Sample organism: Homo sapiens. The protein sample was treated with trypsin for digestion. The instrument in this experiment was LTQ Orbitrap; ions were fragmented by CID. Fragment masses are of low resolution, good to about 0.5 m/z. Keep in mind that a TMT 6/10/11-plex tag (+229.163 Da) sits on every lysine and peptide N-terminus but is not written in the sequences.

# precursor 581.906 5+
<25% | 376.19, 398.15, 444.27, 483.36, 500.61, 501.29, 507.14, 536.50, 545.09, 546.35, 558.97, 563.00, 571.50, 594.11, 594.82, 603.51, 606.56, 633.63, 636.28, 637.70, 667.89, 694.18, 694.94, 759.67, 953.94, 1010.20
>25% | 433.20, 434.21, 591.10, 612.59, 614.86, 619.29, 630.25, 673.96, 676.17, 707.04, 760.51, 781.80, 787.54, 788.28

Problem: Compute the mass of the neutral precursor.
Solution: Result 2904.494 Da; calc: (m/z − 1.00728) × 5.

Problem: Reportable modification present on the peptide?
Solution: None.

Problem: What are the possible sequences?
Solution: YESGDHVAVYPANDSALVNQLGK
Confidence in the match: 99%
Alternatives: none

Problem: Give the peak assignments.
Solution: 433.20 [y2] | 676.17 [b10(2+)] | 788.28 [y5] | 434.21 [y2 M+1] | 591.10 [b3-H2O] | 953.94 [b16(2+)] | 759.67 [b12(2+)] | 536.50 [y8(2+)] | 546.35 [y3] | 444.27 [y6(2+)] | 594.11 [b9(2+)] | 694.18 [y11(2+)] | 1010.20 [b17(2+)] | 376.19 [y1]

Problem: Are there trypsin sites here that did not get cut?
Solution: Missed sites: 0.

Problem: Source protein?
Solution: NADPH--cytochrome P450 reductase (POR, P16435), residues 314 to 336.